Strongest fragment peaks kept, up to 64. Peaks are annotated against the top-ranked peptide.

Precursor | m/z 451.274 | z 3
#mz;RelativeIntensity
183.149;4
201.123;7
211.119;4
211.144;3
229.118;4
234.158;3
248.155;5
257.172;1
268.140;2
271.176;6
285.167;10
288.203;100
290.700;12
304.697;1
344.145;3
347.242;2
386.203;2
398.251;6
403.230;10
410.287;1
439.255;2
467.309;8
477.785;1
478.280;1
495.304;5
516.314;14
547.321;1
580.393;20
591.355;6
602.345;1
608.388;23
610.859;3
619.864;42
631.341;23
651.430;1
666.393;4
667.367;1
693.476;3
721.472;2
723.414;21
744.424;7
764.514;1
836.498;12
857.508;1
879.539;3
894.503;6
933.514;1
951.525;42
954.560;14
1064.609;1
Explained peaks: 288.203 y2 +LR; 403.230 y3 +D; 516.314 y4 +L; 631.341 y5 +D; 744.424 y6 +L; 857.508 y7 +I; 954.560 y8 +P; 477.785 y8(2+); 591.355 y10(2+) +AR; 619.864 y11(2+) +G; 398.251 b4; 495.304 b5 +P; 248.155 b5(2+); 608.388 b6 +I; 304.697 b6(2+); 721.472 b7 +L; 836.498 b8 +D; 1064.609 b10 +LD; 271.176 y2-NH3; 386.203 y3-NH3; 547.321 y9-NH3(2+); 610.859 y11-H2O(2+); 478.280 b5-NH3; 467.309 a5; 580.393 a6; 693.476 a7; 183.149 int. PI-CO; 201.123 int. LD-CO; 211.144 int. PI; 229.118 int. LD; 285.167 int. GAR; 344.145 int. DLD; 439.255 int. PILD; 667.367 int. PILDLD
Peptide call: LGARPILDLDLR (99%)
PTMs: none | Elemental formula: C60H106N18O17 | Monoisotopic mass: 1350.7983 Da | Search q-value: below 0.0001 | Protein match: Nicotinate-nucleotide--dimethylbenzimidazole phosphoribosyltransferase (cobT, Q8KDU8) | Protein positions: 305-316 | Organism: Chlorobaculum tepidum | Measured neutral mass: 1350.800 Da | Residues the ladder does not order: A3-R4, L11-R12

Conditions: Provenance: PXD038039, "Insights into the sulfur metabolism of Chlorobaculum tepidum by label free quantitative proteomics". Material from Chlorobaculum tepidum TLS was analysed. Experimental condition: material: whole cell lysate; time: 40 hours post incubation. Protein digestion was performed with trypsin. Fragmentation was done with HCD.